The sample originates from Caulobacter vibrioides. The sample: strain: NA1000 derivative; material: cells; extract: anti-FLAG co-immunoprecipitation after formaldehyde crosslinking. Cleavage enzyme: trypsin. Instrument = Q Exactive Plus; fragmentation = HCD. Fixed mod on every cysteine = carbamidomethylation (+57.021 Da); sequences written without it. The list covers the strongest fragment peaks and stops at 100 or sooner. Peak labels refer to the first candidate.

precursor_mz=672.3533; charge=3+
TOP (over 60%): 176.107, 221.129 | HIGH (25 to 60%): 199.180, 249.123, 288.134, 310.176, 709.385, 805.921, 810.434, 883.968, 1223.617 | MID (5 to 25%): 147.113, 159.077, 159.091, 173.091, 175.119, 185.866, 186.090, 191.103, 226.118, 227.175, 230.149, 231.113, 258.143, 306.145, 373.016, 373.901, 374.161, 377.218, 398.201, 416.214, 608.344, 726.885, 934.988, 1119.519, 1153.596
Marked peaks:
147.113  y(1)
310.176  y(2)
608.344  y(5)
709.385  y(6)
810.434  y(7)
1223.617  y(11)
726.885  y(13)++
805.921  y(15)++
883.968  y(17)++
249.123  b(2)
306.145  b(3)
231.113  b(2)-H2O
288.134  b(3)-H2O
221.129  a(2)
159.077  TG internal
173.091  AT internal
230.149  TK internal
258.143  TGV internal
416.214  TKAD internal
Best match: FTGVSATKADNITTGQIYK - almost certain
Theoretical neutral mass: 2014.0371 Da | Intensity explained: 66% | Bond coverage: 10 of 18 | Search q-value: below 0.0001 | Protein: CTP synthase (pyrG, B8GW64) | Residues: 78-96 | Protein's organism: Caulobacter vibrioides